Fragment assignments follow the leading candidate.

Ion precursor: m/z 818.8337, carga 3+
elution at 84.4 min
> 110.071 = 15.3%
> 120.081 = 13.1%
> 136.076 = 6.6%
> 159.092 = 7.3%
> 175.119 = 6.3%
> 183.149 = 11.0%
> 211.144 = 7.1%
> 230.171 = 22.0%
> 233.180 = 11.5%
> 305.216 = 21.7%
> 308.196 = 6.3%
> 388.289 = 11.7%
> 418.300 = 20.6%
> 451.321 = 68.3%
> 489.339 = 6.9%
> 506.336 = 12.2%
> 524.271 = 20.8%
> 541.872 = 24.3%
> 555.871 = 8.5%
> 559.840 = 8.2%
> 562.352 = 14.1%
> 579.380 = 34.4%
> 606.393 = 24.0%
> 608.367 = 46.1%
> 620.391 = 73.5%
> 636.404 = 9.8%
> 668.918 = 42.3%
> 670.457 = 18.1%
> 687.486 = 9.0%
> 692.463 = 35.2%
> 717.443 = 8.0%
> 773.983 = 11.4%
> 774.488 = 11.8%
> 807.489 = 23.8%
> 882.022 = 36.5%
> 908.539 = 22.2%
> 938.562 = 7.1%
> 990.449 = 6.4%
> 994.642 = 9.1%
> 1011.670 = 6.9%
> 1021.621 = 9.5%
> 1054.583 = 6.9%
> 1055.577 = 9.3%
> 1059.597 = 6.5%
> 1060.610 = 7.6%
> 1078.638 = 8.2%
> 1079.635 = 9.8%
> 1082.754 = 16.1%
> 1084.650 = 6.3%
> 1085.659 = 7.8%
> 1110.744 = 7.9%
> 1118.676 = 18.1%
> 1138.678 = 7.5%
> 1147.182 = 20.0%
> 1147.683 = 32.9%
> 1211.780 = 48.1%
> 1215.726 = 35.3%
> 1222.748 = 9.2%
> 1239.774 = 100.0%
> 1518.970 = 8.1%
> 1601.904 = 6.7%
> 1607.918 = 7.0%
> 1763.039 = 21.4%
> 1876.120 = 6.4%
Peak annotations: 183.149 [internal-PL-CO] | 211.144 [internal-PL] | 305.216 [intact tag] | 308.196 [internal-PPL] | 418.300 [b_1] | 451.321 [y_1] | 506.336 [b_6^2] | 524.271 [internal-PPLTD] | 555.871 [b_7^2] | 559.840 [y_7^2] | 562.352 [y_2-NH3] | 579.380 [y_2] | 608.367 [y_8^2] | 620.391 [b_8^2] | 668.918 [b_9^2] | 670.457 [b_3-NH3] | 687.486 [b_3] | 692.463 [y_3] | 717.443 [b_10^2] | 773.983 [b_11^2] | 774.488 [b_11^2 13C] | 807.489 [y_4] | 882.022 [b_13^2] | 908.539 [y_5] | 938.562 [b_14^2] | 994.642 [b_6-NH3] | 1011.670 [b_6] | 1021.621 [y_6] | 1118.676 [y_7] | 1211.780 [a_8] | 1215.726 [y_8] | 1222.748 [b_8-NH3] | 1239.774 [b_8] | 1763.039 [b_13] | 1876.120 [b_14]
Interpretation: [TMTpro]-ILRPLNVEPPLTDLQK[TMTpro]
P(correct): 0.99
Matched intensity: 72%
Cleavages seen: 12 of 15
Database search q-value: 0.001
Protein: Cell division cycle 5-like protein (CDC5L, Q99459)
Taxon: Homo sapiens
Measured neutral mass: 2453.479 Da

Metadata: organism=Homo sapiens. Digested with trypsin. Fragmentation by HCD.